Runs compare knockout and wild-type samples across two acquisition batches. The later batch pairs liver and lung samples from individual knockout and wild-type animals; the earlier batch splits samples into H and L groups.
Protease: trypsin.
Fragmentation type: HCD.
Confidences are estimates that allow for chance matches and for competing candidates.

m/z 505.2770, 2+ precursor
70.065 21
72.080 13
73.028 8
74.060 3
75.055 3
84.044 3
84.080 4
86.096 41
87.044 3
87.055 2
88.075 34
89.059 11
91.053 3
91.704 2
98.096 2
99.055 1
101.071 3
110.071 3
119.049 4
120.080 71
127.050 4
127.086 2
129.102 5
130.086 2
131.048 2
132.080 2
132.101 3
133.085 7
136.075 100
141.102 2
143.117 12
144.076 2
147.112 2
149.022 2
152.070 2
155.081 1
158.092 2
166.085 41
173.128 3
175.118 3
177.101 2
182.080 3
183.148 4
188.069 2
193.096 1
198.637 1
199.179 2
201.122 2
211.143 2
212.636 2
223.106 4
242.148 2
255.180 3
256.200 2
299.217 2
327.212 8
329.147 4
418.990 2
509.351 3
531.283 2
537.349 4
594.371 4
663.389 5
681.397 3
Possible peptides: {"(+57.02)-RLPIGSYF": "55%", "another sequence or form": "45%"}
Assignments: 166.085 [y1]; 329.147 [y2]; 327.212 [b2]; 537.349 [b4]; 594.371 [b5]; 681.397 [b6]; 663.389 [b6-H2O]; 299.217 [a2]; 509.351 [a4]; 183.148 [internal LP-CO]; 211.143 [internal LP]; 70.065 [Imm-P]; 86.096 [Imm-L/I]; 120.080 [Imm-F]; 136.075 [Imm-Y]